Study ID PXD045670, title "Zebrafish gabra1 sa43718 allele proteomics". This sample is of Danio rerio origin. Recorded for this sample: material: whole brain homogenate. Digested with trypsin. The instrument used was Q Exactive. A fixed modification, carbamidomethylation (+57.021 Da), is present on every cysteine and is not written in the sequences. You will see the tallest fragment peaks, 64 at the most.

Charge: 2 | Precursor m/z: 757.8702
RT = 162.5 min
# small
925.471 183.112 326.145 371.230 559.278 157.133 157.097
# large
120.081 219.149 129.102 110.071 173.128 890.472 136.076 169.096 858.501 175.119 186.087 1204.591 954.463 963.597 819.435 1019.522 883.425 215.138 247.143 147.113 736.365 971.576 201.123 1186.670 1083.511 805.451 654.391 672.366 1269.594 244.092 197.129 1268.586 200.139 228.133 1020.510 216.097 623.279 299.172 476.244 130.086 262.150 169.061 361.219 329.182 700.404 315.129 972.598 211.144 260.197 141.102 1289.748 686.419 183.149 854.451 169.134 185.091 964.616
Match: VFGQEAFLM(+15.99)DVSR - secure, 99%
Modified residues: oxidation on M9 | Chemical formula: C67H103N17O21S | Monoisotopic mass: 1513.7235 Da | Precursor mass error: +1.5 ppm | Bond coverage: 10 of 12 | From protein: Vitellogenin 3, phosvitinless isoform X1 (vtg3, A0AC58GPD5) | Protein's organism: Danio rerio | Order taken from the database: V1-F2, G3-Q4
Matched peaks:
120.081 immonium F
175.119 y1
219.149 a2
247.143 b2
262.150 y2
315.129 internal-GQE
361.219 y3
476.244 y4
559.278 y5-CH4SO
623.279 y5
672.366 y6-CH4SO
736.365 y6
819.435 y7-CH4SO
883.425 y7
890.472 y8-CH4SO
954.463 y8
1083.511 y9
1204.591 y11-CH4SO
1268.586 y11
1269.594 y11 iso1